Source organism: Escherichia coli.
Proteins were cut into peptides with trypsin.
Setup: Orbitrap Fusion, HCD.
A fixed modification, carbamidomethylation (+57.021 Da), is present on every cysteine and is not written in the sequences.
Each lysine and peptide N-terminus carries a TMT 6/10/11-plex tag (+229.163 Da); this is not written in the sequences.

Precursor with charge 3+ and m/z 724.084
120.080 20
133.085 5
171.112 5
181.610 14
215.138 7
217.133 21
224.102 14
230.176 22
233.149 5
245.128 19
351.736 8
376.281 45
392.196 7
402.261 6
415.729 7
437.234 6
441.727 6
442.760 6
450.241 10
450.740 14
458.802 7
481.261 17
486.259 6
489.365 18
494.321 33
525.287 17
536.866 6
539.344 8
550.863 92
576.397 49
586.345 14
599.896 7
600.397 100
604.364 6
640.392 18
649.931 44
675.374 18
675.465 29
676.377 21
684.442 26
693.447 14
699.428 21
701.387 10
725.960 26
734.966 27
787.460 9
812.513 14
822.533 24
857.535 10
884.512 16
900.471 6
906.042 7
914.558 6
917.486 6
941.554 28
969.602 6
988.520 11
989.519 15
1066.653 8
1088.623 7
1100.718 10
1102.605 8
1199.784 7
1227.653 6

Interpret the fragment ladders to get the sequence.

The precursor at m/z 724.084 with charge 3+ has a neutral mass of 2169.230 Da.

y ions, from the C-terminus, starting at water plus a proton (19.018):
y1 376.281: +357.263 = K(+229.16)
y2 539.344: +163.063 = Y
y3 640.392: +101.048 = T
y4 787.460: +147.068 = F
y5 884.512: +97.052 = P
MH+ exceeds the last y ion by 1285.73, corresponding to a gap (residues unknown)

In the b series, reading runs from the N-terminus and begins at a proton (1.007):
b 586.345: +585.338 = a gap (residues unknown)
b 699.428: +113.083 = L/I
b 812.513: +113.085 = L/I
b 941.554: +129.041 = E
b 1088.623: +147.069 = F

The complement of y 884.512 lies 198.11 from b 1088.623: a gap (could be P + T, in either order)

From these steps alone: [585.338 Da]LLEF[198.11 Da]PFTYK. L is written for L/I.

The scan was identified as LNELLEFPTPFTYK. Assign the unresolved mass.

The gap of 585.338 is (tmt)-LNE, calculated 585.333.
The gap of 198.11 is PT, calculated 198.100.
Whole peptide: calculated 2169.213 Da, measured 2169.230.

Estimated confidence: confident
Assigned peaks: 120.08 = Imm-F, 376.28 = y1, 442.76 = y5++, 539.34 = y2, 586.35 = b3, 640.39 = y3, 699.43 = b4, 787.46 = y4, 812.51 = b5, 884.51 = y5, 941.55 = b6, 1088.62 = b7